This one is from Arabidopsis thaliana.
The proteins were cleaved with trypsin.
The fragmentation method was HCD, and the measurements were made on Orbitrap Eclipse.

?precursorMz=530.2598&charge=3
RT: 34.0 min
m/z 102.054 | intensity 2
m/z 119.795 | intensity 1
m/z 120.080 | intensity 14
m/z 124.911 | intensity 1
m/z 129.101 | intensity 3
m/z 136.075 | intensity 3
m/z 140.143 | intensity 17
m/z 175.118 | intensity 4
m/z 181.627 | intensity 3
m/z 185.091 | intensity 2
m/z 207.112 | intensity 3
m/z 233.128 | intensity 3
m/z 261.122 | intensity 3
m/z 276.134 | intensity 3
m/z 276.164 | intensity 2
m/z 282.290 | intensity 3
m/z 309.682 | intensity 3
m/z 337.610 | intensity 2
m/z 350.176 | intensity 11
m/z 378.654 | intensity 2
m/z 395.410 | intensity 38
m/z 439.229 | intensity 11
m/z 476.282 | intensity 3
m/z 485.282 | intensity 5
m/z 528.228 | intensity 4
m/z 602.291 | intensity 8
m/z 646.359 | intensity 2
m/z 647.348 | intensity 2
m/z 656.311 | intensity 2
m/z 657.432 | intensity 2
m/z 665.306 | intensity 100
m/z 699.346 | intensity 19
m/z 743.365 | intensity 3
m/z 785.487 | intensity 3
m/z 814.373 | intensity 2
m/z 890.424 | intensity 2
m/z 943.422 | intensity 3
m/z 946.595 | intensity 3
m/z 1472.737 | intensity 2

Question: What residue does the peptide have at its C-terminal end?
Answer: Arginine, i.e. R.

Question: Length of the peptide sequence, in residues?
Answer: 13 residues.

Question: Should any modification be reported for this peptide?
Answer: No reportable modification.

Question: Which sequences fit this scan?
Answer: FSKPSVEDPYYTR
Match probability: 99%

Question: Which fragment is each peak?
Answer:
699.346 y5
120.080 Imm-F
350.176 y5^2
439.229 y3
602.291 y4
528.228 int PSVED
175.118 y1
207.112 a2
136.075 Imm-Y
943.422 y7
646.359 b6
276.164 y2
814.373 y6
890.424 b8
102.054 Imm-E

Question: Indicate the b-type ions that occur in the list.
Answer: b6 and b8.

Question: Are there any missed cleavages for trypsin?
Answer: No, none.